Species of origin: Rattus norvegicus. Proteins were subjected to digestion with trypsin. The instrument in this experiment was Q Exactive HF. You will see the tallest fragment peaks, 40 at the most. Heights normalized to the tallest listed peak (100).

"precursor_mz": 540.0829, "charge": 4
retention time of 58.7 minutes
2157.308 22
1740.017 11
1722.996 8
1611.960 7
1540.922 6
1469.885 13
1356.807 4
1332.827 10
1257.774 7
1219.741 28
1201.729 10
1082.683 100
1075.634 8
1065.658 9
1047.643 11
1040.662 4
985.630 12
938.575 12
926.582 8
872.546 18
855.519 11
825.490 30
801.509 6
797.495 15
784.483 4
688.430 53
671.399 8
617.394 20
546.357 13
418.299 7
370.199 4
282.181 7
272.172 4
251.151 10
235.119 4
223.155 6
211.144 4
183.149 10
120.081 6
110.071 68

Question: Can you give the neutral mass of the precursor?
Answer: Subtract 1.00728 from the m/z and multiply the result by 4: 2156.302 Da.

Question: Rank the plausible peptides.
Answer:
* [TMTpro]-LQAAHLHPIAIFIRPR (confidence 0.99)

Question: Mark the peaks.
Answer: [(110.071, "immonium H"), (120.081, "immonium F"), (183.149, "PI-CO internal"), (211.144, "PI internal"), (223.155, "HL-CO internal"), (235.119, "HP internal"), (251.151, "HL internal"), (272.172, "y2"), (282.181, "PIA internal"), (418.299, "b1"), (546.357, "b2"), (617.394, "b3"), (671.399, "b4-NH3"), (688.430, "b4"), (784.483, "y6-NH3"), (797.495, "a5"), (801.509, "y6"), (825.490, "b5"), (855.519, "y7-NH3"), (872.546, "y7"), (938.575, "b6"), (985.630, "y8"), (1047.643, "a7"), (1065.658, "y9-NH3"), (1075.634, "b7"), (1082.683, "y9"), (1219.741, "y10"), (1332.827, "y11"), (1356.807, "b10"), (1469.885, "b11"), (1540.922, "y13"), (1611.960, "y14"), (1722.996, "y15-NH3"), (1740.017, "y15"), (2157.308, "p")]

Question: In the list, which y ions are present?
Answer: y2, y6, y7, y8, y9, y10, y11, y13, y14 and y15.